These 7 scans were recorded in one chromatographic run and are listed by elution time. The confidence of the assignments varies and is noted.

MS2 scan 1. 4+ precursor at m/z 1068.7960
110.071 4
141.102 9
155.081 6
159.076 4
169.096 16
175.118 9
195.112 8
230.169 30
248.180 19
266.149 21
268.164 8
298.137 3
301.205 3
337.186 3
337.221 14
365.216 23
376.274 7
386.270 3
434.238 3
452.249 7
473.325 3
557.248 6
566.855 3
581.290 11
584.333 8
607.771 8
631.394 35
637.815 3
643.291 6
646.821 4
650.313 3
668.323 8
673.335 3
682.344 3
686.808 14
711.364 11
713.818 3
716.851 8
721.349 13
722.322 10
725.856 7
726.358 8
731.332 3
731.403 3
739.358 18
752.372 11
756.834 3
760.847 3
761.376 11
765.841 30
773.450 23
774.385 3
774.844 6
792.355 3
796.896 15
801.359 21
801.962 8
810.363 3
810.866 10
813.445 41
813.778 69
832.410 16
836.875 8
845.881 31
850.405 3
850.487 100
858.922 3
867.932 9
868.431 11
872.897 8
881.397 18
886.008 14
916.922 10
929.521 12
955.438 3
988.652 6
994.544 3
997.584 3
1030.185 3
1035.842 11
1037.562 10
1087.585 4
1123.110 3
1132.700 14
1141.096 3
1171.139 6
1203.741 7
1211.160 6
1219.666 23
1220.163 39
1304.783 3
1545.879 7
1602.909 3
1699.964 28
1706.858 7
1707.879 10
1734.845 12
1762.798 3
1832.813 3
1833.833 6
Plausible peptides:
* [+229.1629]-RESFSSQTAS[+79.9663]ASAAAAPPAVSESAPGPGSTAGSK[+229.1629]PASK[+229.1629] with an M+2 precursor (0.45)
* [+229.1629]-RESFSSQT[+79.9663]ASASAAAAPPAVSESAPGPGSTAGSK[+229.1629]PASK[+229.1629] with an M+2 precursor (0.20)
* [+229.1629]-RESFSS[+79.9663]QTASASAAAAPPAVSESAPGPGSTAGSK[+229.1629]PASK[+229.1629] with an M+2 precursor (0.10)
* [+229.1629]-RESFS[+79.9663]SQTASASAAAAPPAVSESAPGPGSTAGSK[+229.1629]PASK[+229.1629] with an M+2 precursor (0.10)
Fragment matches (top candidate): 376.274 y1, 631.394 y4, 988.652 y5, 1132.700 y7, 566.855 y7 2+, 1203.741 y8, 1304.783 y9, 773.450 y12 2+, 1602.909 y13, 801.962 y13 2+, 1699.964 y14, 850.487 y14 2+, 886.008 y15 2+, 929.521 y16 2+, 1037.562 y18 2+, 1171.139 y21 2+, 1219.666 y22 2+, 813.445 y22 3+, 386.270 b1, 731.332 b11 2+, 774.844 b12 2+, 810.363 b13 2+, 845.881 b14 2+, 881.397 b15 2+, 1832.813 b16, 916.922 b16 2+, 1211.160 y22-NH3 2+, 584.333 b3-H2O, 731.403 b4-H2O, 646.821 b10-H3PO4 2+, 686.808 b10-H2O 2+, 682.344 b11-H3PO4 2+, 722.322 b11-H2O 2+, 725.856 b12-H3PO4 2+, 765.841 b12-H2O 2+, 761.376 b13-H3PO4 2+, 801.359 b13-H2O 2+, 796.896 b14-H3PO4 2+, 836.875 b14-H2O 2+, 832.410 b15-H3PO4 2+, 1734.845 b16-H3PO4, 867.932 b16-H3PO4 2+, 141.102 internal AP-CO, 155.081 internal PG, 159.076 internal AS, 169.096 internal AP, 195.112 internal PP, 266.149 internal APP, 268.164 internal PAV, 337.186 internal AAPP, 365.216 internal PPAV, 452.249 internal PPAVS, 581.290 internal PPAVSE, 230.169 intact tag, 726.358 b12-H3PO4 2+ 13C, 810.866 b13 2+ 13C, 813.778 y22 3+ 13C, 868.431 b16-H3PO4 2+ 13C, 1220.163 y22 2+ 13C

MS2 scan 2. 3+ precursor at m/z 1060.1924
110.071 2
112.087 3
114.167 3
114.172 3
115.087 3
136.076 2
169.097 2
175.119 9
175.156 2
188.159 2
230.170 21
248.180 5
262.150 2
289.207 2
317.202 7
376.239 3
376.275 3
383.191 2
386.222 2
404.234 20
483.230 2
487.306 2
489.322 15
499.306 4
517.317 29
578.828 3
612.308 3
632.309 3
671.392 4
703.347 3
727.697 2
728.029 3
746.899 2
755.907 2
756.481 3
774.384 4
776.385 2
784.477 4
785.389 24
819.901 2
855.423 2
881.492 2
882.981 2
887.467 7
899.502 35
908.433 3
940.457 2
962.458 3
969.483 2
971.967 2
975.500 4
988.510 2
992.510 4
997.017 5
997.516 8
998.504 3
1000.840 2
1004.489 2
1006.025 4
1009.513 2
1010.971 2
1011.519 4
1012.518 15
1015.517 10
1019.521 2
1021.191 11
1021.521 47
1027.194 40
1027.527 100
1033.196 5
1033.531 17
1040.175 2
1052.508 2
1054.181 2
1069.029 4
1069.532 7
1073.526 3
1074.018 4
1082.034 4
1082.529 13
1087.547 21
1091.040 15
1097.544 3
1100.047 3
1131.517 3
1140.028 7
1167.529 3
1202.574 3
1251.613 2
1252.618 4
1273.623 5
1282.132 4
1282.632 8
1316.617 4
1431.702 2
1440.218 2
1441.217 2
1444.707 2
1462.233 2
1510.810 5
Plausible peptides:
* [+229.1629]-SSLPGIDTRPSTS[+79.9663]PRNDAELAAAAGGNSR with an M+1 precursor (0.95)
PTMs: a TMT 6/10/11-plex tag on the N-terminus and phosphorylation on S13
Formula: C124[13C]4H215N41[15N]O50P
Fragment matches: 175.119 y1, 262.150 y2, 632.309 y7, 703.347 y8, 774.384 y9, 887.467 y10, 1087.547 y12, 1202.574 y13, 1316.617 y14, 785.389 y16 2+, 1140.028 y22 2+, 317.202 b1, 404.234 b2, 517.317 b3, 671.392 b5, 784.477 b6, 899.502 b7, 578.828 b9 2+, 1273.623 b22 2+, 998.504 y11-H2O, 1069.532 y12-H2O, 776.385 y16-H2O 2+, 819.901 y17-H3PO4 2+, 962.458 y20-H3PO4 2+, 1091.040 y22-H3PO4 2+, 1131.517 y22-NH3 2+, 1282.132 y26-H3PO4 2+, 386.222 b2-H2O, 499.306 b3-H2O, 881.492 b7-H2O, 1510.810 b13-H3PO4, 755.907 b13-H3PO4 2+, 997.017 b17-H3PO4 2+, 289.207 a1, 376.239 a2, 489.322 a3, 756.481 a6, 1027.194 parent-H3PO4 3+, 1054.181 parent-NH3 3+, 383.191 internal PGID, 483.230 internal PRND, 112.087 imm. R-NH3, 230.170 intact tag, 997.516 b17-H3PO4 2+ 13C, 1027.527 parent-H3PO4 3+ 13C, 1282.632 y26-H3PO4 2+ 13C

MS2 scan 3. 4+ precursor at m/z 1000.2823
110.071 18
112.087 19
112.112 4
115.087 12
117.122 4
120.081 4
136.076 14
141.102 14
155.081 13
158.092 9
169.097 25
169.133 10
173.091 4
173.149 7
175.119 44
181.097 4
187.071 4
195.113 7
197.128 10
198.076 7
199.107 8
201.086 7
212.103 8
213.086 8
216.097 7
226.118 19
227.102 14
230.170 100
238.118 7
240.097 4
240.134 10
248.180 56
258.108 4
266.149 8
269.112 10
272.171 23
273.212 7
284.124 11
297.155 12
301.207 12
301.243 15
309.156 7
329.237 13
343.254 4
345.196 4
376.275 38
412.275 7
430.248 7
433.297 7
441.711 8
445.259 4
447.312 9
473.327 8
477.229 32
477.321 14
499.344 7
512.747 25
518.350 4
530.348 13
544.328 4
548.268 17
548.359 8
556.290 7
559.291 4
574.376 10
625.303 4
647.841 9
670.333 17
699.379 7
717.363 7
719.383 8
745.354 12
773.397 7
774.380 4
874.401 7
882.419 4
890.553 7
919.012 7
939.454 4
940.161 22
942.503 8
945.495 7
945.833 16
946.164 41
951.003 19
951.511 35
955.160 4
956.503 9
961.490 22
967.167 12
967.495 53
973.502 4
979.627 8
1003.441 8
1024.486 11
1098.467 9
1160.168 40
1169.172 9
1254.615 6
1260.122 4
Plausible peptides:
* [+229.1629]-DPNNPDAAAATAATAPGAGAADAGPAFK[+229.1629]PAS[+79.9663]LK[+229.1629]PR (0.85)
* anything else (0.15)
PTMs: a TMT 6/10/11-plex tag on the N-terminus, a TMT 6/10/11-plex tag on K28, phosphorylation on S31 and a TMT 6/10/11-plex tag on K33
Formula: C163[13C]12H281N45[15N]3O56P
Fragment matches: 175.119 y1, 272.171 y2, 345.196 b1, 556.290 b3, 670.333 b4, 882.419 b6, 1024.486 b8, 158.092 y1-NH3, 979.627 y7-H3PO4, 890.553 y13-H3PO4 2+, 1160.168 y20-H3PO4 2+, 112.087 imm. R-NH3, 120.081 imm. F, 230.170 intact tag

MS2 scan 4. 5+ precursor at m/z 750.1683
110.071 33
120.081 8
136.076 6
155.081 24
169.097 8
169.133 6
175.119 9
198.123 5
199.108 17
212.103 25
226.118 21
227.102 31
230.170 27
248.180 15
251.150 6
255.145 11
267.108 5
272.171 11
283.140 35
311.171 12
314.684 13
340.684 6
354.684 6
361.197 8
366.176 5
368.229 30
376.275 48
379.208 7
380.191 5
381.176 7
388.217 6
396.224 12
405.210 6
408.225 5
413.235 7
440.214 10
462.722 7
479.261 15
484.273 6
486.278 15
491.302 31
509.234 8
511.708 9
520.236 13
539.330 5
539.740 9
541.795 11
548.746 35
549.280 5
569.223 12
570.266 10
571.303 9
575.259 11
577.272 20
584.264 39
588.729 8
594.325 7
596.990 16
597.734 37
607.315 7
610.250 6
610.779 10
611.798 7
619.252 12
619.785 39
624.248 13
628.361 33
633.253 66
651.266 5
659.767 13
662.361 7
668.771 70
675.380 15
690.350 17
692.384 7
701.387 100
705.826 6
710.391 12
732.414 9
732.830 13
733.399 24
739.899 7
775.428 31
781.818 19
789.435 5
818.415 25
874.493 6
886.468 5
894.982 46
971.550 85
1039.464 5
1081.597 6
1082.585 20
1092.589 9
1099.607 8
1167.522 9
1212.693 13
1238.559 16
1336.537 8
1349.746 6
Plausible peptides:
* [+229.1629]-GGS[+79.9663]ASHTDDGAAPEPGAGLPNVEHLQPVFHDK[+229.1629] with an M+1 precursor (0.95)
PTMs: a TMT 6/10/11-plex tag on the N-terminus, phosphorylation on S3 and a TMT 6/10/11-plex tag on K32
Formula: C154[13C]8H248N43[15N]2O55P
Fragment matches: 376.275 y1, 491.302 y2, 628.361 y3, 314.684 y3 2+, 775.428 y4, 388.217 y4 2+, 874.493 y5, 971.550 y6, 486.278 y6 2+, 1099.607 y7, 1212.693 y8, 1349.746 y9, 675.380 y9 2+, 739.899 y10 2+, 789.435 y11 2+, 894.982 y13 2+, 596.990 y13 3+, 1092.589 y18 2+, 511.708 b8 2+, 569.223 b9 2+, 597.734 b10 2+, 633.253 b11 2+, 1336.537 b12, 668.771 b12 2+, 781.818 b14 2+, 379.208 y4-H2O 2+, 1081.597 y7-H2O, 1082.585 y7-NH3, 541.795 y7-NH3 2+, 886.468 y13-NH3 2+, 413.235 b3-H3PO4, 484.273 b4-H3PO4, 571.303 b5-H3PO4, 651.266 b5-H2O, 354.684 b6-H3PO4 2+, 405.210 b7-H3PO4 2+, 462.722 b8-H3PO4 2+, 1039.464 b9-H3PO4, 520.236 b9-H3PO4 2+, 548.746 b10-H3PO4 2+, 588.729 b10-H2O 2+, 1167.522 b11-H3PO4, 584.264 b11-H3PO4 2+, 624.248 b11-H2O 2+, 1238.559 b12-H3PO4, 619.785 b12-H3PO4 2+, 659.767 b12-H2O 2+, 732.830 b14-H3PO4 2+, 155.081 internal PG, 169.097 internal AP, 198.123 internal QP-CO, 199.108 internal PE-CO, 212.103 internal PN, 226.118 internal QP, 227.102 internal PE, 251.150 internal HL, 267.108 internal EH, 283.140 internal PGAG, 311.171 internal PNV, 366.176 internal VEH, 380.191 internal EHL, 381.176 internal PEPG, 396.224 internal PGAGL, 440.214 internal PNVE, 479.261 internal VEHL, 509.234 internal PEPGAG, 577.272 internal PNVEH, 110.071 imm. H, 120.081 imm. F, 230.170 intact tag

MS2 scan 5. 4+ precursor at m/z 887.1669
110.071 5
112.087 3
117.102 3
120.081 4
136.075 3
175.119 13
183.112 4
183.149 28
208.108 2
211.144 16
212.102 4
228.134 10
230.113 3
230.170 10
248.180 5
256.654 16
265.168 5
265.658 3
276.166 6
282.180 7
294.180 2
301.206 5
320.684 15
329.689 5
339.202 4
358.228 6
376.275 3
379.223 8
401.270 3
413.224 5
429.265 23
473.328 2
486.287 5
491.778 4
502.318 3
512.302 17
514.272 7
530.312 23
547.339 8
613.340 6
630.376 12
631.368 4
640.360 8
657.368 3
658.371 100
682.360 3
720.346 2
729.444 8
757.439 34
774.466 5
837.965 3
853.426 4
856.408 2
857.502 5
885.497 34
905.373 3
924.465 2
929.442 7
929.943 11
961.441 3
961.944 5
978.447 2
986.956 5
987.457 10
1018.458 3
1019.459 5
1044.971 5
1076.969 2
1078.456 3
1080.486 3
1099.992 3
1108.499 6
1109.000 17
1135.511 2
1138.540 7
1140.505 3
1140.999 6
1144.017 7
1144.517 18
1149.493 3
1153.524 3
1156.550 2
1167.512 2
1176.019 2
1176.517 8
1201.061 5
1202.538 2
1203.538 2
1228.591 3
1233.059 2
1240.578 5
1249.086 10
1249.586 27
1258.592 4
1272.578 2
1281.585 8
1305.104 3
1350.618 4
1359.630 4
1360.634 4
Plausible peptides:
* [+229.1629]-AGATQVQPLAGADDFFGRPDMM[+15.9949]AGNS[+79.9663]VTHTR with an M+2 precursor (0.50)
* [+229.1629]-AGATQVQPLAGADDFFGRPDM[+15.9949]MAGNS[+79.9663]VTHTR with an M+2 precursor (0.45)
Fragment matches (top candidate): 175.119 y1, 276.166 y2, 413.224 y3, 514.272 y4, 613.340 y5, 301.206 b1, 358.228 b2, 429.265 b3, 530.312 b4, 658.371 b5, 757.439 b6, 885.497 b7, 682.360 y6-H3PO4, 853.426 y8-H3PO4, 924.465 y9-H3PO4, 1202.538 y11-H3PO4, 961.441 y17-H3PO4 2+, 1140.505 y21-H3PO4 2+, 1176.019 y22-H3PO4 2+, 512.302 b4-H2O, 640.360 b5-H2O, 401.270 a3, 502.318 a4, 630.376 a5, 729.444 a6, 857.502 a7, 183.149 internal PL-CO, 211.144 internal PL, 212.102 internal TQ-H2O, 228.134 internal QV, 230.113 internal TQ, 282.180 internal PLA, 339.202 internal QPL, 110.071 imm. H, 112.087 imm. R-NH3, 120.081 imm. F, 230.170 intact tag, 961.944 y17-H3PO4 2+ 13C, 1140.999 y21-H3PO4 2+ 13C, 1176.517 y22-H3PO4 2+ 13C, 1203.538 y11-H3PO4 13C

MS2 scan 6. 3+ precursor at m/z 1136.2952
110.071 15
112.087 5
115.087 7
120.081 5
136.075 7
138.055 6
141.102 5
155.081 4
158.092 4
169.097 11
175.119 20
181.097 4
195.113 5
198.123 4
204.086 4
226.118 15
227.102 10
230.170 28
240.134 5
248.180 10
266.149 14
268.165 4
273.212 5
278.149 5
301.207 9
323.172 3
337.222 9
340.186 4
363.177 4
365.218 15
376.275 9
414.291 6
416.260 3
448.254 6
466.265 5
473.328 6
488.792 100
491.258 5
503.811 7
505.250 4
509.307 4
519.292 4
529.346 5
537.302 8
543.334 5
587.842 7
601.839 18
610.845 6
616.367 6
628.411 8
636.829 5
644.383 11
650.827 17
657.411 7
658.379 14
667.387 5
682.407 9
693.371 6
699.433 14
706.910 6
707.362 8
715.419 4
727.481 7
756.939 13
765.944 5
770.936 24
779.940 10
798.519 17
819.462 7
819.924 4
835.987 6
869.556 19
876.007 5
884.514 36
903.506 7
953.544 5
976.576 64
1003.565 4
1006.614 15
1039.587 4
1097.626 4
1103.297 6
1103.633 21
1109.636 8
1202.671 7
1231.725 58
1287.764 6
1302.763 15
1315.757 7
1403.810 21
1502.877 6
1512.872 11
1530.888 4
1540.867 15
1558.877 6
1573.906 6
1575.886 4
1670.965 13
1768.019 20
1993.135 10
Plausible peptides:
* [+229.1629]-AIERPPT[+79.9663]PELPQPPAVTAPQHAAVVLLQR with an M+1 precursor (0.99)
PTMs: a TMT 6/10/11-plex tag on the N-terminus and phosphorylation on T7
Formula: C148[13C]4H251N41[15N]O44P
Fragment matches: 175.119 y1, 416.260 y3, 529.346 y4, 628.411 y5, 727.481 y6, 798.519 y7, 869.556 y8, 1006.614 y9, 503.811 y9 2+, 1231.725 y11, 616.367 y11 2+, 1302.763 y12, 1403.810 y13, 1502.877 y14, 1573.906 y15, 1670.965 y16, 835.987 y16 2+, 1768.019 y17, 884.514 y17 2+, 1993.135 y19, 301.207 b1, 414.291 b2, 543.334 b3, 699.433 b4, 650.827 b9 2+, 707.362 b10 2+, 819.924 b12 2+, 158.092 y1-NH3, 876.007 y17-NH3 2+, 682.407 b4-NH3, 976.576 b7-H3PO4, 488.792 b7-H3PO4 2+, 1202.671 b9-H3PO4, 601.839 b9-H3PO4 2+, 1315.757 b10-H3PO4, 658.379 b10-H3PO4 2+, 706.910 b11-H3PO4 2+, 1540.867 b12-H3PO4, 770.936 b12-H3PO4 2+, 819.462 b13-H3PO4 2+, 903.506 b15-H3PO4 2+, 1003.565 b17-H3PO4 2+, 273.212 a1, 1103.297 parent-H3PO4 3+, 141.102 internal PA-CO, 169.097 internal PA, 195.113 internal PP, 198.123 internal PQ-CO, 226.118 internal PQ, 227.102 internal PE, 266.149 internal PPA, 268.165 internal PAV, 323.172 internal PQP, 340.186 internal PEL, 363.177 internal PQH, 365.218 internal PPAV, 466.265 internal PPAVT, 491.258 internal PQPPA, 505.250 internal PQHAA, 537.302 internal PPAVTA, 110.071 imm. H, 112.087 imm. R-NH3, 230.170 intact tag, 1103.633 parent-H3PO4 3+ 13C

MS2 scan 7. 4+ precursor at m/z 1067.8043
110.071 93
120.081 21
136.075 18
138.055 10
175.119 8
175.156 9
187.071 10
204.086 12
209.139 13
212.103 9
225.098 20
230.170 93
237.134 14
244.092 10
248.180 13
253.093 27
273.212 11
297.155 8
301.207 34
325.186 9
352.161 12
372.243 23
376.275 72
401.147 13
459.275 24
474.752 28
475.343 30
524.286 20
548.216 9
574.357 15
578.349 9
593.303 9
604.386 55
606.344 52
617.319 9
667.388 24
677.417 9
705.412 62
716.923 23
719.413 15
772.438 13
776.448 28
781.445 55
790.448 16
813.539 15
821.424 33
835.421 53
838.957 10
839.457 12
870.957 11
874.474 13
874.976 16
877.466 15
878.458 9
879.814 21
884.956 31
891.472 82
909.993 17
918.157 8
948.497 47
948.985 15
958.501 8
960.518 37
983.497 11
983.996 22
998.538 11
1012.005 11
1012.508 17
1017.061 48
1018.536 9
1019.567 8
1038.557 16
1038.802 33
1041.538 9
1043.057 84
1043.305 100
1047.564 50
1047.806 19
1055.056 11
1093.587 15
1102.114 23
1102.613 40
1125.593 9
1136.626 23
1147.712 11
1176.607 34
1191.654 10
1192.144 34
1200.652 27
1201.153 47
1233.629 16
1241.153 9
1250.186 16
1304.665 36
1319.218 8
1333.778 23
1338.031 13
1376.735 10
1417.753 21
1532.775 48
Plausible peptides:
* [+229.1629]-AASFVADGVEGAIDHVQS[+79.9663]GIITAADEVGEK[+229.1629]ADEVK[+229.1629] with an M+2 precursor (0.99)
PTMs: a TMT 6/10/11-plex tag on the N-terminus, phosphorylation on S18, a TMT 6/10/11-plex tag on K30 and a TMT 6/10/11-plex tag on K35
Formula: C174[13C]12H301N43[15N]3O65P
Fragment matches: 376.275 y1, 475.343 y2, 604.386 y3, 719.413 y4, 790.448 y5, 1147.712 y6, 574.357 y6 2+, 1333.778 y8, 667.388 y8 2+, 716.923 y9 2+, 781.445 y10 2+, 838.957 y11 2+, 874.474 y12 2+, 909.993 y13 2+, 960.518 y14 2+, 1017.061 y15 2+, 1102.114 y17 2+, 301.207 b1, 372.243 b2, 459.275 b3, 606.344 b4, 705.412 b5, 776.448 b6, 891.472 b7, 948.497 b8, 1047.564 b9, 1176.607 b10, 1233.629 b11, 1304.665 b12, 1417.753 b13, 1532.775 b14, 835.421 b15 2+, 884.956 b16 2+, 948.985 b17 2+, 772.438 y5-H2O, 1136.626 y18-H3PO4 2+, 1200.652 y19-H3PO4 2+, 1250.186 y20-H3PO4 2+, 983.497 b18-H3PO4 2+, 1012.005 b19-H3PO4 2+, 273.212 a1, 578.349 a4, 677.417 a5, 1019.567 a9, 187.071 internal AD, 209.139 internal HV-CO, 225.098 internal DH-CO, 237.134 internal HV, 244.092 internal ADG, 253.093 internal DH, 352.161 internal DHV, 110.071 imm. H, 120.081 imm. F, 230.170 intact tag, 839.457 y11 2+ 13C, 874.976 y12 2+ 13C, 983.996 b18-H3PO4 2+ 13C, 1012.508 b19-H3PO4 2+ 13C, 1102.613 y17 2+ 13C, 1201.153 y19-H3PO4 2+ 13C

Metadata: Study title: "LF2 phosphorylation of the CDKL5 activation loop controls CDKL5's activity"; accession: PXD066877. Sampled organism(s): Chlamydomonas reinhardtii. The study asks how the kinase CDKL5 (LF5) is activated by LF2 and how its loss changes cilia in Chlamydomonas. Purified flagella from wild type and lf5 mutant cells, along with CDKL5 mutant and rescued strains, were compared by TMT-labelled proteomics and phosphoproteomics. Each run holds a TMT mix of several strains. Flagella proteins separated by SDS-PAGE, in-gel trypsin digestion, TMT 6-plex labelling, high-pH reversed-phase fractionation (8 fractions) or Fe-NTA phosphopeptide enrichment; nanoLC C18 on Q Exactive Plus or Orbitrap Fusion. Conditions of this sample: method: TMT 6-plex, Q Exactive Plus. The enzyme used for digestion was trypsin. Ion dissociation was performed by HCD.